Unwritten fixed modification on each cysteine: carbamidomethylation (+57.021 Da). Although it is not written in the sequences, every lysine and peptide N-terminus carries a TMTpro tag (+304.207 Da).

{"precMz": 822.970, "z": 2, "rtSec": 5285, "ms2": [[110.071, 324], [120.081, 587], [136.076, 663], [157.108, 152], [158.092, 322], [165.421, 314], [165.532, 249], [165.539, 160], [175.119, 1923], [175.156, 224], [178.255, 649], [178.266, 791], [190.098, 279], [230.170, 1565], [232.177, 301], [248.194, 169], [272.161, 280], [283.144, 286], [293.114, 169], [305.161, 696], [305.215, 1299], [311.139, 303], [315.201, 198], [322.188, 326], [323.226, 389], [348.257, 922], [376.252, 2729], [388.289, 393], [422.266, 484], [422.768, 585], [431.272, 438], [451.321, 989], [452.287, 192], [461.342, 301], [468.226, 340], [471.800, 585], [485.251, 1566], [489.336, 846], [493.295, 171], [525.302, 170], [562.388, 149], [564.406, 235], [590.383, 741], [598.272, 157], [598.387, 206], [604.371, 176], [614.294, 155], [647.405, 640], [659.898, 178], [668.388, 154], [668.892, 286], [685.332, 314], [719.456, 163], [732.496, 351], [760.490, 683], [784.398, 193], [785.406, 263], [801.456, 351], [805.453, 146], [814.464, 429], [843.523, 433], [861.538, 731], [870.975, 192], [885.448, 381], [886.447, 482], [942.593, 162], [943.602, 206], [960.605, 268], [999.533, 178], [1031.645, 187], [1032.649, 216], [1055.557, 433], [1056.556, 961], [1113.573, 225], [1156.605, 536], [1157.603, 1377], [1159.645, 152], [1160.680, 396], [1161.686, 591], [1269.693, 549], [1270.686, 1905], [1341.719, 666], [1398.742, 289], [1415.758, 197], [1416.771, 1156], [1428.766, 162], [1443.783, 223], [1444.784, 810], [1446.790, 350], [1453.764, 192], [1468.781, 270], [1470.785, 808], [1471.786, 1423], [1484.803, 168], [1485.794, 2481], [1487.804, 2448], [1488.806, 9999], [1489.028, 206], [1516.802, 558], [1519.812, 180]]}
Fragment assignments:
| m/z | ion |
|---|---|
| 175.119 | y1 |
| 322.188 | y2 |
| 485.251 | y3 |
| 614.294 | y4 |
| 685.332 | y5 |
| 784.398 | y6 |
| 885.448 | y7 |
| 1055.557 | y9 |
| 1156.605 | y10 |
| 1269.693 | y11 |
| 376.252 | b1 |
| 489.336 | b2 |
| 590.383 | b3 |
| 647.405 | b4 |
| 760.490 | b5 |
| 861.538 | b6 |
| 960.605 | b7 |
| 1031.645 | b8 |
| 1160.680 | b9 |
| 157.108 | y1-H2O |
| 158.092 | y1-NH3 |
| 305.161 | y2-NH3 |
| 468.226 | y3-NH3 |
| 843.523 | b6-H2O |
| 942.593 | b7-H2O |
| 348.257 | a1 |
| 461.342 | a2 |
| 562.388 | a3 |
| 732.496 | a5 |
| 272.161 | internal-LTG |
| 120.081 | immonium F |
| 136.076 | immonium Y |
| 305.215 | whole tag |
| 1032.649 | b8 iso1 |
Rank 1: ALTGLTVAEYFR, confident, 99%
Calculated monoisotopic mass: 1643.9207 Da; Matched intensity: 33%; Bond coverage: 11 of 11; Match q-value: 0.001; Source protein: ATP synthase F(1) complex catalytic subunit beta, mitochondrial (Atp5f1b, P56480); Species: Mus musculus; Observed mass: 1643.925 Da; Peptide ends: one end was not made by the enzyme; Order taken from the database: none

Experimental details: The sample was taken from Mus musculus. Digestion protease: trypsin. The fragmentation method was HCD, and the measurements were made on Orbitrap Fusion Lumos.